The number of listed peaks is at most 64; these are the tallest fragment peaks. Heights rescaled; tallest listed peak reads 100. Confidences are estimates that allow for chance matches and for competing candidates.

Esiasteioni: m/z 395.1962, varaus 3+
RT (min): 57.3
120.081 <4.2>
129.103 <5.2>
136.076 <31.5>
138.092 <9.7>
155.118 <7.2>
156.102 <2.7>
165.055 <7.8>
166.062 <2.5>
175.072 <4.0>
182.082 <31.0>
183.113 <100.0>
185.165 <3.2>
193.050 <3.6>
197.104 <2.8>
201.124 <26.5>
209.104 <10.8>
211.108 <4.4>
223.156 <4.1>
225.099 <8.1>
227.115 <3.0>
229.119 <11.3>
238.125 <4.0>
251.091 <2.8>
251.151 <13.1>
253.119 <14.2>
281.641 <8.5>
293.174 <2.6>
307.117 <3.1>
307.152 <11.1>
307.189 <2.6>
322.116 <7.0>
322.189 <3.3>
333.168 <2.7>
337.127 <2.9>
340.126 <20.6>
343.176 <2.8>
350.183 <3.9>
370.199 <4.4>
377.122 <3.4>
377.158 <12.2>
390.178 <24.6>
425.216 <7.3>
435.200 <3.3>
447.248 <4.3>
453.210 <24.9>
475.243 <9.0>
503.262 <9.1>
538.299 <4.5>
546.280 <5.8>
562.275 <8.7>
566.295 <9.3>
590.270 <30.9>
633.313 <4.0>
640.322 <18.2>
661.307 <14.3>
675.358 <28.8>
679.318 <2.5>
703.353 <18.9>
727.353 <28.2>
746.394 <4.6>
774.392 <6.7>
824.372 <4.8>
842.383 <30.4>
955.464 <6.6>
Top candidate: EVLDSHIHAY 99%
Formula: C53H78N14O17 | Mass error: -0.1 ppm | Share of listed intensity explained: 43% | Cleavages seen: 8 of 9 | Protein: Receptor-type tyrosine-protein phosphatase zeta (PTPRZ1, P23471) | Protein's organism: Homo sapiens | Neutral mass: 1182.567 Da | Residues whose order the peaks leave open: E1-V2
Annotation: 136.076: imm. Y, 182.082: y1, 842.383: y7, 727.353: y6, 201.124: a2, 453.210: int(LDSH), 390.178: y3, 340.126: int(DSH), 640.322: y5, 253.119: y2, 229.119: b2, 503.262: y4, 475.243: int(SHIH), 322.116: int(DSH-H2O), 955.464: y8, 824.372: y7-H2O, 211.108: b2-H2O, 322.189: int(IHA)

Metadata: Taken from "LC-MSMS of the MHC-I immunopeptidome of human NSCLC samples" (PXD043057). Sample source (organism): Homo sapiens. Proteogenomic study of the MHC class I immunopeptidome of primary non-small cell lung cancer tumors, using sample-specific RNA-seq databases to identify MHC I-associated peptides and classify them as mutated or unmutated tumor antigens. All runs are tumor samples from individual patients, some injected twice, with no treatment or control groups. Experimental condition: material: lung tumor tissue; clinical group: non-small cell lung carcinoma; extract: MHC class I immunoprecipitation (W6/32), eluted peptides. The samples were not digested with a protease. Source instrument: orbitrap.